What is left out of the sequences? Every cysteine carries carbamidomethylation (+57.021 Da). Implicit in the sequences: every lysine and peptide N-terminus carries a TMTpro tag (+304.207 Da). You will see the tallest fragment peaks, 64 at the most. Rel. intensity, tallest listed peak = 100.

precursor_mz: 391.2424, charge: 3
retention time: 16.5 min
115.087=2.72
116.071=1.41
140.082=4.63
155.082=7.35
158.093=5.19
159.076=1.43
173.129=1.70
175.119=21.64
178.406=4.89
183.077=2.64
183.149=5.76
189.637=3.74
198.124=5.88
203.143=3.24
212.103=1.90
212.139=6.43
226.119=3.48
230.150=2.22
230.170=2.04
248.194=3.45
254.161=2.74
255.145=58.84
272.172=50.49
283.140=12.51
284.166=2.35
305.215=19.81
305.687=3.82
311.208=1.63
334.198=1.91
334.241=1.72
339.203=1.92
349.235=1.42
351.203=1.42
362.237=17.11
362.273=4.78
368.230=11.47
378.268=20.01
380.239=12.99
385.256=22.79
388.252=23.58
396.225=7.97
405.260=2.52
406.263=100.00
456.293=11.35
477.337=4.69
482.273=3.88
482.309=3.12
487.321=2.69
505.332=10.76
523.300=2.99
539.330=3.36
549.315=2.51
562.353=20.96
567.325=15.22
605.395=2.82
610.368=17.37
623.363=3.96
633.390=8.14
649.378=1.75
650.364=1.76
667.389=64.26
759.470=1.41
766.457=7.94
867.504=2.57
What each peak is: 175.119 = y1; 272.172 = y2; 385.256 = y3; 456.293 = y4; 539.330 = y5; 610.368 = y6; 305.687 = y6++; 667.389 = y7; 334.198 = y7++; 766.457 = y8; 406.263 = b1; 505.332 = b2; 562.353 = b3; 633.390 = b4; 158.093 = y1-NH3; 254.161 = y2-H2O; 255.145 = y2-NH3; 368.230 = y3-NH3; 649.378 = y7-H2O; 650.364 = y7-NH3; 487.321 = b2-H2O; 378.268 = a1; 477.337 = a2; 605.395 = a4; 155.082 = internal AT(-18.01); 212.103 = internal GAT(-18.01); 226.119 = internal AT(-18.01)A; 283.140 = internal GAT(-18.01)A; 339.203 = internal AT(-18.01)AL; 305.215 = tag ion
Possible sequences:
1. TVGAT(-18.01)ALPR: 0.90
Modified residues: dehydration on T5
Formula: C46[13C]7H91N13[15N]2O14
Theoretical neutral mass: 1170.7045 Da
Error: +0.7 ppm
Share of listed intensity explained: 75%
Cleavages seen: 8 of 8
Organism: Homo sapiens
Precursor neutral mass: 1170.705 Da

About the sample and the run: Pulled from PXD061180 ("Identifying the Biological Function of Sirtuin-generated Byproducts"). organism=Homo sapiens. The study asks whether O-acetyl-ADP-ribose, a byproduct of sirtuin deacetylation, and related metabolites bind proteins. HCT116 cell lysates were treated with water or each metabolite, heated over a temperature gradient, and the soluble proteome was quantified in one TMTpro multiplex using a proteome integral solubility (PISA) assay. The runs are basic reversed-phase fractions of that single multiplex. Recorded for this sample: strain: HCT116; material: cell lysate; extract: soluble fraction after 48-58 °C heat gradient; multiplexed treatments: water control, O-acetyl-ADP-ribose, ADP-ribose, nicotinamide, NAD, AMP (1 mM each). Proteins were subjected to digestion with trypsin. Which instrument and fragmentation? Orbitrap Fusion Lumos and HCD.